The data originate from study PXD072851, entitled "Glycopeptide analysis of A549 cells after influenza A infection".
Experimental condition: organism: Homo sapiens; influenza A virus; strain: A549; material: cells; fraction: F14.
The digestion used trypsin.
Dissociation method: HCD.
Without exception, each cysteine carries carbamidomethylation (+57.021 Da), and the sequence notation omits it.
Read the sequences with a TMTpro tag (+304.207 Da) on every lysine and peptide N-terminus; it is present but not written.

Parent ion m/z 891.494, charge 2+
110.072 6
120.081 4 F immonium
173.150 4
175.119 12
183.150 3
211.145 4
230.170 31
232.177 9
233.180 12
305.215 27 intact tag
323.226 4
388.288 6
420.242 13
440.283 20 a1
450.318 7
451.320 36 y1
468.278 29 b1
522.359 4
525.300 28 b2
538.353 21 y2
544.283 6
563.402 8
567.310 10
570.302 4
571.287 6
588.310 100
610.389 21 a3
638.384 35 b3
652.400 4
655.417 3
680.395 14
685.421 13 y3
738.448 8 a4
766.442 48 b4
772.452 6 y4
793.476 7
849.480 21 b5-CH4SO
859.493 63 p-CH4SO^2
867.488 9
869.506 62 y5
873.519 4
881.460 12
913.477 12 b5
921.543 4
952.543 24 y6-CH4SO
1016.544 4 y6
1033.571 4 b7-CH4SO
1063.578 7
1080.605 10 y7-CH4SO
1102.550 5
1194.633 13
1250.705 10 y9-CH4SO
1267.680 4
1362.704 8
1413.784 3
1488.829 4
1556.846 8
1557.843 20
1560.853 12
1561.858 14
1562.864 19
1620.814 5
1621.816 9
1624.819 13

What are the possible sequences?
YGIQM(ox)PSFSK
Probability: 0.99
Lower-ranked matches: n/a

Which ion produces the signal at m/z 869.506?
You are looking at y5 at m/z 869.506, which corresponds to the last 5 residues (PSFSK), charge 1+.

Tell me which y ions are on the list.
y1, y2, y3, y4, y5 and y6.

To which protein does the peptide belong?
Ras GTPase-activating-like protein IQGAP2 (IQGAP2, Q13576, Homo sapiens), residues 189 to 198.

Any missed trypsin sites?
There are none.